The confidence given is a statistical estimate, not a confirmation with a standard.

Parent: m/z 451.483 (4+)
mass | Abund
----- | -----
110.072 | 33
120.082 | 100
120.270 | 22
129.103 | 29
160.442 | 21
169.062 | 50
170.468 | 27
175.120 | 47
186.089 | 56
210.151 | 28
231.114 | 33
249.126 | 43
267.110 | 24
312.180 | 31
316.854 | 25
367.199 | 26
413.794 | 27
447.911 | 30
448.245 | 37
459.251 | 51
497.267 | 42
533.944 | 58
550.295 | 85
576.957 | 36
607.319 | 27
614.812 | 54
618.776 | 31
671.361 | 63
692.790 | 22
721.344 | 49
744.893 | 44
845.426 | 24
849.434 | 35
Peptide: GQEFLEHLKDFFHR
Reliability: 0.99
Monoisotopic mass: 1801.8900 Da
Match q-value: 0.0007
Source protein: DUF4342 domain-containing protein (SAMN02745219_00024, A0A1M6A675)
Location: 55-68
Measured neutral mass: 1801.903 Da
Fragment annotation: 175.12 [y(1)], 312.18 [y(2)], 459.25 [y(3)], 721.34 [y(5)], 849.43 [y(6)], 550.30 [y(8)^2], 367.20 [y(8)^3], 614.81 [y(9)^2], 671.36 [y(10)^2], 447.91 [y(10)^3], 744.89 [y(11)^2], 186.09 [b(2)], 169.06 [b(2)-NH3], 267.11 [internal-EH], 110.07 [imm(H)], 120.08 [imm(F)], 448.25 [y(10)^3 13C]

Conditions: The biological source of the sample is Desulfofundulus sp. TPOSR. Sample details: strain: TPOSR (DSM 110707); genome: GCF_011393055.1; material: cells; treatment: methanol (20 mM) as electron donor; time: mid-exponential phase. Proteolytic enzyme: trypsin. Which instrument and fragmentation? Orbitrap Exploris 480 and HCD.